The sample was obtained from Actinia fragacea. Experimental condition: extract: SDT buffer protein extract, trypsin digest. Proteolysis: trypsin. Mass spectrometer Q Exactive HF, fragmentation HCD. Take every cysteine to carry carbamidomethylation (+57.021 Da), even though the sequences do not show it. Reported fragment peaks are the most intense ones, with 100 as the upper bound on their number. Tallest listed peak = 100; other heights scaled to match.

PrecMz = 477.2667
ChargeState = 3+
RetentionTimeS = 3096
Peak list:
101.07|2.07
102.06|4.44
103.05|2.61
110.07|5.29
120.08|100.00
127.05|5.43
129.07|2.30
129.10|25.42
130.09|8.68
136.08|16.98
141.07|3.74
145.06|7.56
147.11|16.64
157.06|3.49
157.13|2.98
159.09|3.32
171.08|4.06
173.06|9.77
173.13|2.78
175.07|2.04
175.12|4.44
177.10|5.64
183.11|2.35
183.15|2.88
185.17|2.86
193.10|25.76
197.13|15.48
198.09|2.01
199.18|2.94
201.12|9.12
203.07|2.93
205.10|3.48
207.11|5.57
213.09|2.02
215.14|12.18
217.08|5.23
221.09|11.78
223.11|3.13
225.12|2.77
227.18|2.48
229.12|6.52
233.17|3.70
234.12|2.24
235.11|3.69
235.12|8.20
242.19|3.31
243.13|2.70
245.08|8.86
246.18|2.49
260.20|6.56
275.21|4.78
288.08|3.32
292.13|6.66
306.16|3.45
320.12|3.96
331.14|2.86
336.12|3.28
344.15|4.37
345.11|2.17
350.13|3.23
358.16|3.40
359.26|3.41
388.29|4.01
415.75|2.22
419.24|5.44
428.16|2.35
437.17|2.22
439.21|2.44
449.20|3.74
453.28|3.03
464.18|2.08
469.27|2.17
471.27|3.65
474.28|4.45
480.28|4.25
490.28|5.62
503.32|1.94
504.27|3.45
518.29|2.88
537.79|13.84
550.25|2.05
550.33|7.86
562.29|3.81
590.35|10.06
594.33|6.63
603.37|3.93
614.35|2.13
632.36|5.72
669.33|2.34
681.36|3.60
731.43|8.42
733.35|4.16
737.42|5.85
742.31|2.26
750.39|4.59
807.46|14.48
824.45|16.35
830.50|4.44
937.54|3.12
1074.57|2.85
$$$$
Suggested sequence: ELIDEVVKDEIK (99%)
Theoretical neutral mass: 1428.7712 Da
Precursor mass error: +5.0 ppm
Matched intensity: 22%
Observed mass: 1428.778 Da
Order not shown by the fragments: E1-L2, D9-E10
What each peak is:
a1 102.06
y1-H2O 129.10
y1-NH3 130.09
y1 147.11
a2 215.14
b2-H2O 225.12
y2-H2O 242.19
b2 243.13
y2 260.20
y7++ 415.75
y8++ 480.28
y4 504.27
y9++ 537.79
y10++ 594.33
y5-H2O 614.35
y5 632.36
y6 731.43
y7 830.50
y9 1074.57
Probable second peptide in the scan: DGDGFISFSDLKK (3+), giving b2 173.06, y2 275.21, b3 288.08, b4 345.11, y3 388.29, y4 503.32, y5 590.35, y6 737.42, y7 824.45, y8 937.54